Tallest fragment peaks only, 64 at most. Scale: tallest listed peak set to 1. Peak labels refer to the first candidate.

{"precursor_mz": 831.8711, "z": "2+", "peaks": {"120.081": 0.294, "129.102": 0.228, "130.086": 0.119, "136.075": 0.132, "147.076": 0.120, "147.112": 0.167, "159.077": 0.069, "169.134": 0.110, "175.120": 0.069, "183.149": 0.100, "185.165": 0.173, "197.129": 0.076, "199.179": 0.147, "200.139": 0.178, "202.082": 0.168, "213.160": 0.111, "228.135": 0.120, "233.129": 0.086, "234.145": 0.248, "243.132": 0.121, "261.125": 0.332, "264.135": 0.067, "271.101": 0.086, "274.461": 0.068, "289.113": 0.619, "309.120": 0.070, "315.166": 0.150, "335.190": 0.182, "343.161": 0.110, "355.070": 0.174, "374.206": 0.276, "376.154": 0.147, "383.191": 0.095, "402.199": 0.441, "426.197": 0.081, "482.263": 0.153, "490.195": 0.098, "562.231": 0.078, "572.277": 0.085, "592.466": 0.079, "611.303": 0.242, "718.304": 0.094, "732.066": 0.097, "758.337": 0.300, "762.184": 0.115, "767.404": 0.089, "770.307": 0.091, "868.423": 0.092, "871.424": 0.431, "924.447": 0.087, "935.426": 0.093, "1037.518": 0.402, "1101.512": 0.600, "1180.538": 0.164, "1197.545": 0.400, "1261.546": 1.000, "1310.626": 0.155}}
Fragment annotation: y1 +K at 147.112, y2 +S at 234.145, y3 +T at 335.190, y4 +F at 482.263, y5 +E at 611.303, y6 +M[+15.9949] at 758.337, y7 +I at 871.424, y9 +TE at 1101.512, y10 +C[+57.0215] at 1261.546, b3 +SSN at 289.113, b4 +L at 402.199, b5 +C[+57.0215] at 562.231, y1-18 at 129.102, y1-17 at 130.086, y9-64 at 1037.518, y10-64 at 1197.545, y11-64 at 1310.626, b3-18 at 271.101, a2 at 147.076, internal NL-28 at 200.139, internal SN at 202.082, internal NL at 228.135, internal EI at 243.132, internal IM[+15.9949] at 261.125, internal SNL at 315.166, imm. F at 120.081
Likeliest peptide: SSNLC[+57.0215]TEIM[+15.9949]EFTSK
Confidence in the match: 0.99
Mods: carbamidomethylation on C5 and oxidation on M9
Elemental formula: C68H111N17O27S2
Calculated mass: 1661.7277 Da
Precursor mass error: -0.0 ppm
Matched intensity: 69%
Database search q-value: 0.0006
Measured neutral mass: 1661.728 Da
Order not fixed by the main ion series: S1-N3, T6-E7

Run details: The sample was taken from Flavobacterium johnsoniae. The study asks which PorP/SprF-like shuttle proteins recognize Type B C-terminal domains (CTDs) of type IX secretion substrates in Flavobacterium johnsoniae. Strains producing sfGFP fused to various CTDs, or periplasmic sfGFP as a control, were cross-linked and anti-GFP pull-downs were analysed by label-free quantitative proteomics, with three biological replicates each injected three times. Experimental condition: strain: CJ1827 (streptomycin-resistant derivative of ATCC 17061); material: cell lysate; medium: Casitone Yeast Extract (CYE); extract: anti-GFP co-immunoprecipitation after DSSO cross-linking. Digestion of the proteins employed trypsin. The instrument in this experiment was Q Exactive Plus. These are deconvoluted peaks, so an ion of higher charge, the precursor included, can appear at its 1+ m/z.